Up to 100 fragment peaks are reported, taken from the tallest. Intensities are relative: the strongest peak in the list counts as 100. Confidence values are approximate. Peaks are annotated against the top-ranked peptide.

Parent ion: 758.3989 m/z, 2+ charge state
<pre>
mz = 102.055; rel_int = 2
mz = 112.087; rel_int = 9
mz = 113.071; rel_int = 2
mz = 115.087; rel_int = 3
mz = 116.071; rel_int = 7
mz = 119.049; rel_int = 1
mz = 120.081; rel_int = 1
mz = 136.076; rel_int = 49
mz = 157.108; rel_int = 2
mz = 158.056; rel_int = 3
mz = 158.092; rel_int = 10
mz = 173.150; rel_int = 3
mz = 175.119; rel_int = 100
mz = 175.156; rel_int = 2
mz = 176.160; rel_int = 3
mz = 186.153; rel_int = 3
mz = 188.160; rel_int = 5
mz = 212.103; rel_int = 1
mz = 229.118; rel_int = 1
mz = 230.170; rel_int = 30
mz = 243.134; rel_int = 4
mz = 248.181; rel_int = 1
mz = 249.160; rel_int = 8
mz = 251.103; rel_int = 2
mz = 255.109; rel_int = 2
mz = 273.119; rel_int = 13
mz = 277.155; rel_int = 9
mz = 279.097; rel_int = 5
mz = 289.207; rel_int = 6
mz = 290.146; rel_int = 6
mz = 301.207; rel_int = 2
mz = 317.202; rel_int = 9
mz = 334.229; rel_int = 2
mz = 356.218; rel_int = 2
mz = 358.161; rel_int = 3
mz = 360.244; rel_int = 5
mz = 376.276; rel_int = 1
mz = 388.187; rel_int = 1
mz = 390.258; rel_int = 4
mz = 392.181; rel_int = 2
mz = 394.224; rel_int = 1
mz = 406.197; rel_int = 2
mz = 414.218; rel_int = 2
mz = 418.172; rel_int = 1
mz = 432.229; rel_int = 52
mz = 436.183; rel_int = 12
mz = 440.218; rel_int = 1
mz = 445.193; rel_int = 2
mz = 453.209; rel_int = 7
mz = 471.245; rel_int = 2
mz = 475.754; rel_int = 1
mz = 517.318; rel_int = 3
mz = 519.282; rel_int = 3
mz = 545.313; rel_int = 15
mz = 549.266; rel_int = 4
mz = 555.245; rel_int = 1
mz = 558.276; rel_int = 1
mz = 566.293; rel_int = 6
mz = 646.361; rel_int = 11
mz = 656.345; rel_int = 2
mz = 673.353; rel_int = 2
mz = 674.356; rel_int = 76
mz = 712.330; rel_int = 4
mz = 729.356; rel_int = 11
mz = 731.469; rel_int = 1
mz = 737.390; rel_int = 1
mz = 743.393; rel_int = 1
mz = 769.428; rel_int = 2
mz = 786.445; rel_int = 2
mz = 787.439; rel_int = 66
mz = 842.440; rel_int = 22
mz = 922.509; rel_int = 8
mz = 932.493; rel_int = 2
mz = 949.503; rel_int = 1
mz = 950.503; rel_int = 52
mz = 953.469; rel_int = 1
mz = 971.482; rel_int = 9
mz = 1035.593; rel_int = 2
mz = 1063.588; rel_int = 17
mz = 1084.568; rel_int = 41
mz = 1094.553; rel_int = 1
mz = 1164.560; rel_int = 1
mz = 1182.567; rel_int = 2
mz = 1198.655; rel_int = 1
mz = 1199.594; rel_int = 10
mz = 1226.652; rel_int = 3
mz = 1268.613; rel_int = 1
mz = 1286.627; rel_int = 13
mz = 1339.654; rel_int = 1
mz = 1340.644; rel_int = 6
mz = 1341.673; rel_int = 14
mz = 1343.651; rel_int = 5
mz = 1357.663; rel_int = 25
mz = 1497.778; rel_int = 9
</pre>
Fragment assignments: 175.119: y1 +R | 290.146: y2 +D | 453.209: y3 +Y | 566.293: y4 +L | 729.356: y5 +Y | 842.440: y6 +I | 971.482: y7 +E | 1084.568: y8 +L | 1199.594: y9 +D | 317.202: b1 +[TMT6plex]-S | 432.229: b2 +D | 545.313: b3 +L | 674.356: b4 +E | 787.439: b5 +I | 950.503: b6 +Y | 1063.588: b7 +L | 1226.652: b8 +Y | 1341.673: b9 +D | 157.108: y1-H2O | 158.092: y1-NH3 | 273.119: y2-NH3 | 436.183: y3-NH3 | 549.266: y4-NH3 | 712.330: y5-NH3 | 953.469: y7-H2O | 1182.567: y9-NH3 | 414.218: b2-H2O | 656.345: b4-H2O | 769.428: b5-H2O | 932.493: b6-H2O | 289.207: a1 | 517.318: a3 | 646.361: a4 | 922.509: a6 | 1035.593: a7 | 1198.655: a8 | 229.118: internal-DL | 243.134: internal-LE | 249.160: internal-IY-CO | 251.103: internal-YD-CO | 277.155: internal-IY | 279.097: internal-YD | 356.218: internal-LEI | 358.161: internal-DLE | 388.187: internal-EIY-H2O | 392.181: internal-LYD | 406.197: internal-EIY | 440.218: internal-YLY | 471.245: internal-DLEI | 519.282: internal-LEIY | 555.245: internal-YLYD | 102.055: immonium E | 112.087: immonium R-NH3 | 136.076: immonium Y | 230.170: intact tag
First choice: [TMT6plex]-SDLEIYLYDR (prob. 99%)
Modified residues: a TMT 6/10/11-plex tag on the N-terminus; Molecular formula: C66[13C]4H107N14[15N]O22; Calculated mass: 1514.7820 Da; Precursor error: +0.8 ppm; Neutral mass: 1514.783 Da; Residues the ladder does not order: none

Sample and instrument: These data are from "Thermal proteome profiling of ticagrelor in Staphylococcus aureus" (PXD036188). Species of origin: Staphylococcus aureus. Sample details: tmt mix: ticagrelor doses and temperatures (2D thermal proteome profiling). The digest was prepared with trypsin. Instrument used: Q Exactive.